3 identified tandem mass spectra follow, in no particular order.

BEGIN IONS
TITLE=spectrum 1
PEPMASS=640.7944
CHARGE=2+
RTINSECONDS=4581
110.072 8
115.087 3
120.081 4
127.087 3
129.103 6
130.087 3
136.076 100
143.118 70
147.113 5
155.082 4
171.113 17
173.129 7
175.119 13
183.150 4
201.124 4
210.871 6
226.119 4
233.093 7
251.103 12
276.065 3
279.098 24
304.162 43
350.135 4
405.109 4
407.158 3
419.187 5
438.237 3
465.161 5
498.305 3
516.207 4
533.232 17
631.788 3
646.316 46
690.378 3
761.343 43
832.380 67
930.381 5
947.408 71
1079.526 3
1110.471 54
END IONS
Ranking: {"GIYDADLNDER": 0.99}
Labelled peaks: y1 175.119, y2 304.162, y3 419.187, y4 533.232, y5 646.316, y6 761.343, y7 832.380, y8 947.408, y9 1110.471, b2 171.113, y4-NH3 516.207, y8-NH3 930.381, a2 143.118, prec-H2O++ 631.788, internal YD-CO 251.103, internal YD 279.098, internal YDA 350.135, internal YDAD 465.161, Imm-Y 136.076

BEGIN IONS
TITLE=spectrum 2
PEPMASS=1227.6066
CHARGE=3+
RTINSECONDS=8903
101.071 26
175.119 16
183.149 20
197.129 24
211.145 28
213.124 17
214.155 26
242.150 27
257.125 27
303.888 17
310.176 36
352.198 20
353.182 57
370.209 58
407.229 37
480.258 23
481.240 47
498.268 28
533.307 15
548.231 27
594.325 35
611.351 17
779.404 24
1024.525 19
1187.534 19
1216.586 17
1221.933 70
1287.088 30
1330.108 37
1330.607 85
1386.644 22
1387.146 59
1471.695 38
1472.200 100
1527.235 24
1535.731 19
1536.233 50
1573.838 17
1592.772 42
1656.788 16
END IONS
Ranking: {"QLQQIQGLISSIEAQLSELRSEMEC(cam)QNQEYK": 0.90}
Labelled peaks: y2 310.176, y22++ 1330.108, y23++ 1386.644, y25++ 1471.695, y26++ 1535.731, b2 242.150, b3 370.209, b4 498.268, b5 611.351, b3-H2O 352.198, b3-NH3 353.182, b4-H2O 480.258, b4-NH3 481.240, b5-NH3 594.325, b7-NH3 779.404, a1 101.071, a2 214.155, prec-NH3+++ 1221.933, internal QQ 257.125, y22++ isotope 1330.607, y23++ isotope 1387.146, y25++ isotope 1472.200, y26++ isotope 1536.233

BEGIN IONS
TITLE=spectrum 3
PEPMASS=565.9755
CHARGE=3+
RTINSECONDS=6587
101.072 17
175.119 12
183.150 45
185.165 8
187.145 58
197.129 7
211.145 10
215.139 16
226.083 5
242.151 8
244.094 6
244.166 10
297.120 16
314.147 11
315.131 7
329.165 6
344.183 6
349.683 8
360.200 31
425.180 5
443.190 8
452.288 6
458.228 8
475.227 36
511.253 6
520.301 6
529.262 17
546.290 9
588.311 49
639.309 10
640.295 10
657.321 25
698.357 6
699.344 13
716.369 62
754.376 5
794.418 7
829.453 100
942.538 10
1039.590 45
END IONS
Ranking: {"TIENAQPILQIDNAR": 0.99}
Labelled peaks: y1 175.119, y3 360.200, y4 475.227, y5 588.311, y6 716.369, y7 829.453, y8 942.538, y9 1039.590, y9++ 520.301, b2 215.139, b3 344.183, b4 458.228, b5 529.262, b6 657.321, b7 754.376, y6-H2O 698.357, y6-NH3 699.344, y6-H2O++ 349.683, b2-H2O 197.129, b5-H2O 511.253, b6-H2O 639.309, b6-NH3 640.295, a2 187.145, internal PI-CO 183.150, internal PI 211.145, internal EN-H2O 226.083, internal LQ 242.151, internal EN 244.094, internal ENA-H2O 297.120, internal NAQ 314.147, internal ENA 315.131, internal ENAQ 443.190, internal QPIL 452.288, Imm-Q 101.072

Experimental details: Organism: Homo sapiens. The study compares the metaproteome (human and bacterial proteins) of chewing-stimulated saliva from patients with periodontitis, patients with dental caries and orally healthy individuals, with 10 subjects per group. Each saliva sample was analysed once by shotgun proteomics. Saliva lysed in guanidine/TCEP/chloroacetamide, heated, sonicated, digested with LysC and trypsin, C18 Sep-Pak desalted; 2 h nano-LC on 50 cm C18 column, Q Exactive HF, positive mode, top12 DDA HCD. Sample conditions: material: stimulated saliva; extract: LysC and trypsin digest; method: nano-LC C18 reversed phase, Q Exactive HF, top12 DDA HCD. Tandem mass spectra were obtained by HCD.